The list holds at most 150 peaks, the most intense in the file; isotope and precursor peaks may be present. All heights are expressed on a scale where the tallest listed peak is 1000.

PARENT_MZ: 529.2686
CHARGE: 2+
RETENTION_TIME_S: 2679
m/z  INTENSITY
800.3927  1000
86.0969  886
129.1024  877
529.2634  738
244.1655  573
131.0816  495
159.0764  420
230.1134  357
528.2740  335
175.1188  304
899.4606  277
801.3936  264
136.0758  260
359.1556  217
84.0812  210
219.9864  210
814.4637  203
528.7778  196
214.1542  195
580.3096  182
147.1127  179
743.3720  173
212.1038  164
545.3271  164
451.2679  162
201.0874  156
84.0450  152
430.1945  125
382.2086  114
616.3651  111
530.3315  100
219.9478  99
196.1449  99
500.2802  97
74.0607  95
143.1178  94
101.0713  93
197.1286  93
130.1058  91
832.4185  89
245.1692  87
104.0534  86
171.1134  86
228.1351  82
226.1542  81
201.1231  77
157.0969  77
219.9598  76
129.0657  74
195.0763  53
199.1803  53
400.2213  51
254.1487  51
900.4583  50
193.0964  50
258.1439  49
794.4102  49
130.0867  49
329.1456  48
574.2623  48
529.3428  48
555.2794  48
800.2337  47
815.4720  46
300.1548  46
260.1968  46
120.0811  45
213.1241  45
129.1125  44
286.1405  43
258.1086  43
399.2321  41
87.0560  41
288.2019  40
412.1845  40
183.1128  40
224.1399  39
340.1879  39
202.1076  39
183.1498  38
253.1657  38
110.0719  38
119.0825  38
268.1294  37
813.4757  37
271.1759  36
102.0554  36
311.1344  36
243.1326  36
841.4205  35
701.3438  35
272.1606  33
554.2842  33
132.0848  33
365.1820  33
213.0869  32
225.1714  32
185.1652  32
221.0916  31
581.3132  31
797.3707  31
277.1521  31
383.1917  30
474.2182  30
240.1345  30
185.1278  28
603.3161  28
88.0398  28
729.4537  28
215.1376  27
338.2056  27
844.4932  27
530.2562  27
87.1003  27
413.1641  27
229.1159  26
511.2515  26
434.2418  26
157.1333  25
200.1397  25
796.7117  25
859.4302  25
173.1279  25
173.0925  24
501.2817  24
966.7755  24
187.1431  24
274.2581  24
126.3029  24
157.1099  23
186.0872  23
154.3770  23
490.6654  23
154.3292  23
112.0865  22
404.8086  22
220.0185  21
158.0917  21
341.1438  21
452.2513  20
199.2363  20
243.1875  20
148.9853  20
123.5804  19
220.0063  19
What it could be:
1. SAVGYEYLR, 99%
PTMs: none
Formula: C48H72N12O15
Calculated mass: 1056.5240 Da
Cleavages seen: 7 of 8
From protein: LD05679p (Lipt1, Q8SX78)
Residues: 254-262
Precursor neutral mass: 1056.523 Da
Residues whose order the peaks leave open: S1-A2
Assigned peaks: 175.1188 (y1); 288.2019 (y2); 451.2679 (y3); 580.3096 (y4); 743.3720 (y5); 800.3927 (y6); 899.4606 (y7); 159.0764 (b2); 258.1439 (b3); 157.1099 (y1-18); 158.0917 (y1-17); 271.1759 (y2-17); 434.2418 (y3-17); 240.1345 (b3-18); 131.0816 (a2); 228.1351 (internal AVG); 84.0450 (immonium E-18); 86.0969 (immonium L/I); 102.0554 (immonium E); 112.0865 (immonium R-17); 129.1125 (immonium R); 136.0758 (immonium Y); 87.1003 (immonium L/I M+1); 132.0848 (a2 M+1); 581.3132 (y4 M+1); 801.3936 (y6 M+1); 900.4583 (y7 M+1)

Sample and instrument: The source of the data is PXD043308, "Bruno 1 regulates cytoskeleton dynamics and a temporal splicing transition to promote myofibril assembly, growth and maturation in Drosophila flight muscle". Sample: Drosophila melanogaster. Recorded for this sample: material: flight muscle. The sample was digested using trypsin. The measurements used Q Exactive HF as the mass spectrometer and HCD for fragmentation.